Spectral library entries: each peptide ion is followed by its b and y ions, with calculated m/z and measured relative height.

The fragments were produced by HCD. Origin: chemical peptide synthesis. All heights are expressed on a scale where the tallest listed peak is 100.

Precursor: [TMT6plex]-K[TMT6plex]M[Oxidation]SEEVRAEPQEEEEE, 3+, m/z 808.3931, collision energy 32
• 148.060; 89 (y1)
• 277.103; 23 (y2)
• 294.218; 16 (b1^2)
• 367.735; 9 (b2^2)
• 406.146; 9 (y3)
• 411.251; 5 (b3^2)
• 475.773; 14 (b4^2)
• 535.188; 5 (y4)
• 540.294; 25 (b5^2)
• 587.428; 7 (b1)
• 589.828; 9 (b6^2)
• 664.231; 5 (y5)
• 667.879; 11 (b7^2)
• 703.397; 9 (b8^2)
• 767.919; 100 (b9^2)
• 816.445; 7 (b10^2)
• 880.474; 34 (b11^2)
• 889.342; 41 (y7)
• 944.996; 41 (b12^2)
• 1009.517; 50 (b13^2)
• 1074.038; 61 (b14^2)
• 1138.559; 16 (b15^2)
• 1344.591; 11 (y11)

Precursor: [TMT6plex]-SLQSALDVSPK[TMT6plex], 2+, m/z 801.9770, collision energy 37
• 317.202; 34 (b1)
• 376.276; 19 (y1)
• 430.286; 24 (b2)
• 473.328; 100 (y2)
• 558.345; 31 (b3)
• 560.361; 37 (y3)
• 645.377; 24 (b4)
• 659.429; 34 (y4)
• 716.414; 27 (b5)
• 774.456; 14 (y5)
• 829.498; 14 (b6)
• 887.540; 9 (y6)
• 944.525; 68 (b7)
• 958.577; 7 (y7)
• 1043.593; 20 (b8)
• 1045.609; 11 (y8)
• 1130.625; 18 (b9)
• 1173.668; 4 (y9)
• 1286.752; 3 (y10)

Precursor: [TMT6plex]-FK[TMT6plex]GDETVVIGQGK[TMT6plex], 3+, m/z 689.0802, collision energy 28
• 281.182; 2 (y3^2)
• 366.234; 3 (y5^2)
• 376.276; 3 (y1)
• 415.768; 2 (y6^2)
• 433.297; 18 (y2)
• 453.776; 23 (b4^2)
• 518.297; 9 (b5^2)
• 561.356; 12 (y3)
• 568.821; 15 (b6^2)
• 618.377; 97 (y4)
• 667.890; 100 (b8^2)
• 724.432; 50 (b9^2)
• 731.461; 30 (y5)
• 752.942; 19 (b10^2)
• 816.972; 8 (b11^2)
• 830.530; 12 (y6)
• 845.001; 2 (y12^2)
• 845.482; 1 (b12^2)
• 929.598; 2 (y7)
• 1030.646; 2 (y8)
• 1159.688; 3 (y9)
• 1235.704; 1 (b7)
• 1334.772; 2 (b8)

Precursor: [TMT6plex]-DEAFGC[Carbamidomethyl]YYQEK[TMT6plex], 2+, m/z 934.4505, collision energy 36
• 345.197; 78 (b1)
• 376.276; 92 (y1)
• 474.240; 100 (b2)
• 505.318; 45 (y2)
• 545.277; 79 (b3)
• 633.377; 51 (y3)
• 692.345; 57 (b4)
• 749.367; 31 (b5)
• 796.440; 48 (y4)
• 909.397; 48 (b6)
• 959.504; 26 (y5)
• 1072.461; 44 (b7)
• 1119.534; 15 (y6)
• 1176.556; 55 (y7)
• 1235.524; 31 (b8)
• 1323.624; 32 (y8)
• 1363.583; 24 (b9)
• 1394.661; 25 (y9)
• 1492.625; 23 (b10)
• 1523.704; 23 (y10)

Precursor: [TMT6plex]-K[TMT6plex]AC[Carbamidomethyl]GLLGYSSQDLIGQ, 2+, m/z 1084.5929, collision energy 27
• 147.076; 3 (y1)
• 204.098; 3 (y2)
• 317.182; 3 (y3)
• 430.266; 2 (y4)
• 587.428; 4 (b1)
• 658.465; 2 (b2)
• 661.389; 5 (b8^2)
• 673.352; 1 (y6)
• 704.905; 2 (b9^2)
• 748.421; 3 (b10^2)
• 812.450; 9 (b11^2)
• 818.496; 1 (b3)
• 847.416; 2 (y8)
• 869.964; 84 (b12^2)
• 875.517; 2 (b4)
• 926.506; 100 (b13^2)
• 983.048; 94 (b14^2)
• 988.601; 5 (b5)
• 1011.558; 30 (b15^2)
• 1101.685; 9 (b6)
• 1158.707; 3 (b7)
• 1321.770; 6 (b8)
• 1408.802; 3 (b9)
• 1623.893; 1 (b11)

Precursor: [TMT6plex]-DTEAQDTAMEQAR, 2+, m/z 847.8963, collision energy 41
• 175.119; 98 (y1)
• 246.156; 16 (y2)
• 345.197; 100 (b1)
• 374.215; 39 (y3)
• 446.245; 24 (b2)
• 503.257; 10 (y4)
• 575.287; 70 (b3)
• 634.298; 7 (y5)
• 646.325; 42 (b4)
• 705.335; 13 (y6)
• 774.383; 22 (b5)
• 806.383; 69 (y7)
• 889.410; 55 (b6)
• 921.409; 10 (y8)
• 990.458; 19 (b7)
• 1049.468; 7 (y9)
• 1061.495; 19 (b8)
• 1120.505; 22 (y10)
• 1192.535; 5 (b9)
• 1249.548; 7 (y11)
• 1321.578; 5 (b10)
• 1350.595; 19 (y12)
• 1449.636; 4 (b11)
• 1520.674; 6 (b12)

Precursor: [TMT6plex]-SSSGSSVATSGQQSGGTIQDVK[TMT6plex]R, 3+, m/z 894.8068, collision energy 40
• 175.119; 36 (y1)
• 266.692; 2 (y2^2)
• 316.226; 32 (y3^2)
• 317.202; 19 (b1)
• 404.234; 12 (b2)
• 491.266; 10 (b3)
• 532.377; 9 (y2)
• 544.835; 3 (y7^2)
• 548.288; 17 (b4)
• 601.856; 7 (y9^2)
• 631.445; 41 (y3)
• 635.320; 33 (b5)
• 645.372; 9 (y10^2)
• 709.402; 4 (y11^2)
• 722.352; 100 (b6)
• 746.472; 10 (y4)
• 801.942; 3 (y13^2)
• 821.420; 64 (b7)
• 845.458; 8 (y14^2)
• 874.531; 10 (y5)
• 892.457; 59 (b8)
• 895.982; 4 (y15^2)
• 931.500; 7 (y16^2)
• 987.615; 10 (y6)
• 993.505; 23 (b9)
• 1024.550; 4 (y18^2)
• 1080.537; 10 (b10)
• 1088.662; 6 (y7)
• 1096.577; 3 (y20^2)
• 1137.558; 11 (b11)
• 1145.684; 12 (y8)
• 1202.705; 26 (y9)
• 1254.651; 13 (b22^2)
• 1265.617; 12 (b12)
• 1289.737; 42 (y10)
• 1393.676; 4 (b13)
• 1417.796; 11 (y11)
• 1545.855; 3 (y12)
• 1602.876; 9 (y13)
• 1689.908; 9 (y14)

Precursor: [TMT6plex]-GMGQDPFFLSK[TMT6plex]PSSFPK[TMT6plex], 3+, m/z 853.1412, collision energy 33
• 376.276; 7 (y1)
• 418.232; 7 (b2)
• 473.328; 47 (y2)
• 603.312; 7 (b4)
• 624.889; 7 (y7^2)
• 668.405; 13 (y8^2)
• 718.339; 100 (b5)
• 724.948; 7 (y9^2)
• 833.955; 53 (b11^2)
• 891.514; 67 (y6)
• 920.542; 80 (y12^2)
• 962.460; 7 (b7)
• 1043.048; 7 (b15^2)
• 1109.529; 7 (b8)

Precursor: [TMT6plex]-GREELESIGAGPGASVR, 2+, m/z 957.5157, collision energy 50
• 175.119; 100 (y1)
• 274.187; 11 (y2)
• 287.192; 26 (b1)
• 361.219; 8 (y3)
• 432.257; 6 (y4)
• 443.293; 24 (b2)
• 572.335; 17 (b3)
• 586.331; 14 (y6)
• 600.825; 30 (b9^2)
• 636.343; 10 (b10^2)
• 643.352; 10 (y7)
• 664.854; 5 (b11^2)
• 701.378; 23 (b4)
• 771.411; 13 (y9)
• 814.462; 7 (b5)
• 884.495; 6 (y10)
• 943.505; 25 (b6)
• 971.527; 11 (y11)
• 1030.537; 12 (b7)
• 1100.569; 5 (y12)
• 1143.621; 5 (b8)
• 1200.642; 10 (b9)
• 1328.701; 6 (b11)

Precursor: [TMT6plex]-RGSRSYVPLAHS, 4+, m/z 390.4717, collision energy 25
• 106.050; 2 (y1)
• 243.109; 7 (y2)
• 262.645; 3 (y5^2)
• 312.845; 2 (b6^3)
• 314.146; 1 (y3)
• 345.868; 9 (b7^3)
• 378.219; 28 (b8^3)
• 415.914; 38 (b9^3)
• 439.593; 100 (b10^3)
• 485.279; 2 (b11^3)
• 518.298; 8 (b7^2)
• 524.283; 5 (y5)
• 623.367; 25 (b9^2)
• 658.885; 5 (b10^2)

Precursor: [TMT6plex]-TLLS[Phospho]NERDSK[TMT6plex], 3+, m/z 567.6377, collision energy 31
• 331.218; 52 (b1)
• 367.722; 84 (y4^2)
• 376.276; 100 (y1)
• 432.243; 16 (y5^2)
• 444.302; 50 (b2)
• 463.308; 98 (y2)
• 489.264; 53 (y6^2)
• 557.386; 17 (b3)
• 578.335; 91 (y3)
• 734.436; 7 (y4)
• 977.521; 12 (y6)

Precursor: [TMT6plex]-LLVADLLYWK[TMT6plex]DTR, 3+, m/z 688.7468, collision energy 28
• 175.119; 3 (y1)
• 276.167; 65 (y2)
• 343.254; 6 (b1)
• 391.194; 1 (y3)
• 456.338; 4 (b2)
• 467.769; 1 (y5^2)
• 549.301; 2 (y6^2)
• 555.407; 5 (b3)
• 605.843; 1 (y7^2)
• 626.444; 2 (b4)
• 662.385; 34 (y8^2)
• 719.898; 1 (y9^2)
• 741.471; 24 (b5)
• 748.451; 1 (y4)
• 755.417; 2 (y10^2)
• 804.951; 5 (y11^2)
• 837.523; 3 (b10^2)
• 854.555; 7 (b6)
• 861.493; 8 (y12^2)
• 895.037; 100 (b11^2)
• 934.531; 3 (y5)
• 945.561; 5 (b12^2)
• 967.639; 5 (b7)
• 1097.594; 3 (y6)
• 1130.702; 2 (b8)
• 1210.678; 1 (y7)

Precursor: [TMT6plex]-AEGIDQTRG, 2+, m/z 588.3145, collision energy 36
• 232.140; 4 (y2)
• 301.207; 14 (b1)
• 333.188; 5 (y3)
• 430.250; 19 (b2)
• 461.247; 81 (y4)
• 487.271; 23 (b3)
• 550.799; 10 (b8^2)
• 576.274; 4 (y5)
• 600.355; 30 (b4)
• 689.358; 3 (y6)
• 715.382; 100 (b5)
• 746.379; 29 (y7)
• 843.441; 24 (b6)
• 875.422; 14 (y8)
• 944.489; 10 (b7)

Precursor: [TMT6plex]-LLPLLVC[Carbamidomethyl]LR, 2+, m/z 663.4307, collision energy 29
• 175.119; 13 (y1)
• 288.203; 2 (y2)
• 343.254; 49 (b1)
• 456.338; 75 (b2)
• 666.475; 8 (b4)
• 779.559; 15 (b5)
• 870.523; 100 (y7)
• 878.628; 19 (b6)
• 983.607; 43 (y8)
• 1038.658; 8 (b7)
• 1151.742; 6 (b8)